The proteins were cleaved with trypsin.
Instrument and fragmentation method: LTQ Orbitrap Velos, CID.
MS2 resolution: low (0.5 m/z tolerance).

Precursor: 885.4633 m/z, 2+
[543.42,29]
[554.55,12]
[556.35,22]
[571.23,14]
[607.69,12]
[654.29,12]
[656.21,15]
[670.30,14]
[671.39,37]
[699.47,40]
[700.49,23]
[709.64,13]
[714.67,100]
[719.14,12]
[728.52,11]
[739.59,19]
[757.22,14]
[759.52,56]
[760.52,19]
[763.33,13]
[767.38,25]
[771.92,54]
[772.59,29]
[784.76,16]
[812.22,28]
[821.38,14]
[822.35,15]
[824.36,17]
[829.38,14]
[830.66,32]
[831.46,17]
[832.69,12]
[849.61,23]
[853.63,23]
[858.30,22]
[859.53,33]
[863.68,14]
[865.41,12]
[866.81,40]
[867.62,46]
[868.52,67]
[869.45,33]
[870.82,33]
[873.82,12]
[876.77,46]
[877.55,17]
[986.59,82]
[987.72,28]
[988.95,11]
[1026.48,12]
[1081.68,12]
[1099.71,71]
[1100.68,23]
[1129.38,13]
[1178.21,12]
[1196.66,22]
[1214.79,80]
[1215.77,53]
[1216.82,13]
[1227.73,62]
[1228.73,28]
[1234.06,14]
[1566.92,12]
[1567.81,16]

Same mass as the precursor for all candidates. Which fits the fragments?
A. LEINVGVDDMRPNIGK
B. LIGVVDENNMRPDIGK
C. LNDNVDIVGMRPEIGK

C

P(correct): 99%
Explained peaks:
- 543.42: y5+
- 699.47: y6+
- 830.66: y7+
- 986.59: y9+
- 1099.71: y10+
- 1214.79: y11+
- 714.67: y13++
- 771.92: y14++
- 556.35: b5+
- 671.39: b6+
- 1227.73: b11+
- 1566.92: b14+
- 1081.68: y10-H2O+
- 654.29: b6-NH3+
- 767.38: b7-NH3+
- 876.77: p-H2O++
- 700.49: y6+ M+1
- 831.46: y7+ M+1
- 987.72: y9+ M+1
- 1100.68: y10+ M+1
- 1215.77: y11+ M+1
- 1228.73: b11+ M+1